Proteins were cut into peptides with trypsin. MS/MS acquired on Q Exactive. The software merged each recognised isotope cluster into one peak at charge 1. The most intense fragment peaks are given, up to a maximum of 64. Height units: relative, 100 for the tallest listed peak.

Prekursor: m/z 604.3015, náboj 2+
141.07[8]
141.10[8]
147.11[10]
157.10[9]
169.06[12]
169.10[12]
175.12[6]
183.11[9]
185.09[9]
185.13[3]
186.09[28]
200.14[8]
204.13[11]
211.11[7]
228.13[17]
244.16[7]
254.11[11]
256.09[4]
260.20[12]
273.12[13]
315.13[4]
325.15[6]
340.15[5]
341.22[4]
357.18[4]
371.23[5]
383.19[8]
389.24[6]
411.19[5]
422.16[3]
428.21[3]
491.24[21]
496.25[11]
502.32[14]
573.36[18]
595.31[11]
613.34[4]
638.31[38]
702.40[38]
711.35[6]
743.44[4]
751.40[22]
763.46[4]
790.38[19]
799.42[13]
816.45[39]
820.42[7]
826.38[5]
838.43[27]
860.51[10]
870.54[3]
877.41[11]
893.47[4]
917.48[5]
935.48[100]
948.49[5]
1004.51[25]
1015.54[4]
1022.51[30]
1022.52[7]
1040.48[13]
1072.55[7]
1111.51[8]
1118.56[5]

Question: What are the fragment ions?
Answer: 935.48 [y9], 638.31 [y6], 186.09 [b2], 838.43 [y8], 1004.51 [y10-H2O], 751.40 [y7], 491.24 [y5], 273.12 [b3], 169.06 [b2-NH3], 204.13 [y2], 147.11 [y1], 185.09 [internal SP], 157.10 [internal SP-CO], 820.42 [y8-H2O], 1022.52 [y10], 917.48 [y9-H2O], 256.09 [b3-NH3]

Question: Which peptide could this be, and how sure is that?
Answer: ANSPSLFGTEGK (0.99)

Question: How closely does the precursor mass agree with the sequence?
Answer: Error +0.3 ppm vs. calculated m/z 604.3013.

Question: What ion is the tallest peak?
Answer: The m/z 935.48 peak is y9, meaning the last 9 residues (PSLFGTEGK), charge 1+.

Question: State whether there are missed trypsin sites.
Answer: It has none.

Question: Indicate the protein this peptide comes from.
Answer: SH3 domain-containing kinase-binding protein 1 (SH3KBP1, Q96B97), residues 585 to 596.